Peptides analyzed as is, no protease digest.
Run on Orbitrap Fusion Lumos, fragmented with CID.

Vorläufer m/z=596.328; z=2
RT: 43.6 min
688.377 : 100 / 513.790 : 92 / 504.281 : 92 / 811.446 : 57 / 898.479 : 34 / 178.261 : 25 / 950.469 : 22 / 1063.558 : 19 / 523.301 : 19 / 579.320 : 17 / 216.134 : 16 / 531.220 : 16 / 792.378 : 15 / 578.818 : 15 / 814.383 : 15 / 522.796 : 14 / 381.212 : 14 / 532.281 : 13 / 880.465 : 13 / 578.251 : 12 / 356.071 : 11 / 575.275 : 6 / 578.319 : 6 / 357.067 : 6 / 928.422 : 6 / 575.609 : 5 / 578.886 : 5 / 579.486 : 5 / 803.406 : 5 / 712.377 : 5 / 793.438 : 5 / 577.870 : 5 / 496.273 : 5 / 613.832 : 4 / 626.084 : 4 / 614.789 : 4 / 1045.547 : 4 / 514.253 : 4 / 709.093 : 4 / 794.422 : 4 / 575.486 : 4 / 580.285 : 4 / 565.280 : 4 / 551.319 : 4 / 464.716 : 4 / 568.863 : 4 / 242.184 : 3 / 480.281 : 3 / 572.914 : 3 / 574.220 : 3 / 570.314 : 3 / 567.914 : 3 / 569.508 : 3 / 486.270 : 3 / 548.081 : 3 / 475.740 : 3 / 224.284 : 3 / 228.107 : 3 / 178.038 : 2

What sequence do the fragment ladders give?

The precursor at m/z 596.328 with charge 2+ has a neutral mass of 1190.641 Da.

y ladder, read from the C-terminal end, beginning with water plus a proton (19.018):
y(n) 381.212: +362.194 = a gap (residues unknown)
y(n) 480.281: +99.069 = V
y(n) 551.319: +71.038 = A
y(n) 688.377: +137.058 = H
y(n) 803.406: +115.029 = D
y(n) 950.469: +147.063 = F
y(n) 1063.558: +113.089 = L/I
Spacing between the final y ion and MH+: 128.09 = K

b ions read from the N-terminal end; the starting point is a proton (1.007):
b2 242.184: +241.177 = possibly K + L/I (order not shown)
b4 504.281: +262.097 = possibly D + F, or M + M (order not shown)
b6 712.377: +208.096 = possibly A + H (order not shown)
b7 811.446: +99.069 = V
b8 898.479: +87.033 = S
The gap from the last b ion to the whole peptide (MH+, less water) is 275.16, which corresponds to possibly F + K (order not shown)

These steps get as far as KLFDHAVS<gap 275.16>, leaving the gaps open. I and L are not distinguished.

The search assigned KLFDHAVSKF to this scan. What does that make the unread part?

Gap 275.16 -> KF (275.163)
The peptide's calculated mass is 1190.645 Da.

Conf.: confident, 99%
Fragment annotation: 381.212: y3; 480.281: y4; 551.319: y5; 688.377: y6; 803.406: y7; 950.469: y8; 475.740: y8(2+); 1063.558: y9; 532.281: y9(2+); 242.184: b2; 504.281: b4; 712.377: b6; 811.446: b7; 898.479: b8; 513.790: b9(2+); 1045.547: y9-18; 486.270: b4-18; 793.438: b7-18; 794.422: b7-17; 880.465: b8-18; 216.134: internal SK